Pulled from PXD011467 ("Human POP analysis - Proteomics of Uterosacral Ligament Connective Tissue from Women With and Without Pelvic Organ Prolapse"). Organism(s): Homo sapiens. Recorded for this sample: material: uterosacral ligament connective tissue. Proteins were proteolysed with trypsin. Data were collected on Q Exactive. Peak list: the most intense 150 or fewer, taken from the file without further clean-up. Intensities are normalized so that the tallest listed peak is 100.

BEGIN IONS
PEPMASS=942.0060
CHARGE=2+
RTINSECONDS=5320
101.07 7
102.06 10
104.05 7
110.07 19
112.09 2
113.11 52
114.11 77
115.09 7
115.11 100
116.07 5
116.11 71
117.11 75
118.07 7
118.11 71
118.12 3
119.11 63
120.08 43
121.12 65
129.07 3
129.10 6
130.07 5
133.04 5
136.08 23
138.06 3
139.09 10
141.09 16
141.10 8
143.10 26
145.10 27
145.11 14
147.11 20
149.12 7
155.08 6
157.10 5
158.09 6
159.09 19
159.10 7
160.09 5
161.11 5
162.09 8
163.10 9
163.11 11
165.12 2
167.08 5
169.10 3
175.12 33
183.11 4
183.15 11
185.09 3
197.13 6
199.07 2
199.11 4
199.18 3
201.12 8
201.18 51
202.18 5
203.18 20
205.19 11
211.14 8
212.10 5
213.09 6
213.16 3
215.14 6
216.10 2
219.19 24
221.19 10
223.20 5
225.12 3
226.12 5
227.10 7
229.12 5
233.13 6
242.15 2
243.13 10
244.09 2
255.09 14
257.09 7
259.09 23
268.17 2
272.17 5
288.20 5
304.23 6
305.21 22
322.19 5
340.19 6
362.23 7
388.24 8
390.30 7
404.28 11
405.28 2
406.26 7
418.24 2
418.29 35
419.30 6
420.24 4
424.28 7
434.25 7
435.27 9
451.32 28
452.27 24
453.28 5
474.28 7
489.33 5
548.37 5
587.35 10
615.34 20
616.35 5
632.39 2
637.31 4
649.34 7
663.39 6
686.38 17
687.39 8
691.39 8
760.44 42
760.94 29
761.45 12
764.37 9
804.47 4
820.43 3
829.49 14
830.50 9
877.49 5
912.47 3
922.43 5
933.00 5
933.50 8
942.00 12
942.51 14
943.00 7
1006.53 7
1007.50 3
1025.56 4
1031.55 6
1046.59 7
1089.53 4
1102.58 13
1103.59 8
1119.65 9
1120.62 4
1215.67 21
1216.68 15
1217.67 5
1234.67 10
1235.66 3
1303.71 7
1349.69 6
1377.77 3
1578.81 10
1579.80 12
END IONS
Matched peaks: y_1 (175.12), y_2 (322.19), y_3 (435.27), y_9 (1119.65), y_10 (1234.67), y_11 (1349.69), b_1 (406.26), b_3 (649.34), b_4 (764.37), y_1-NH3 (158.09), y_3-NH3 (418.24), b_7-H2O (1089.53), p-H2O(2+) (933.00), p-NH3(2+) (933.50), p(2+) (942.00), imm Q (101.07), imm E (102.06), imm R-NH3 (112.09), cleaved tag (305.21), tag reporter (113.11), tag reporter (114.11), tag reporter (115.11), tag reporter (116.11), tag reporter (117.11), tag reporter (118.11), tag reporter (118.12), tag reporter (119.11), tag reporter (121.12), p(2+)+i (942.51), p(2+)+2i (943.00), y_10+i (1235.66)
Sequences that fit:
  [iTRAQ8plex]-TQDDIETVLQ[Deamidated]LFR (prob. 0.80)
  other (prob. 0.20)
Precursor neutral mass: 1881.997 Da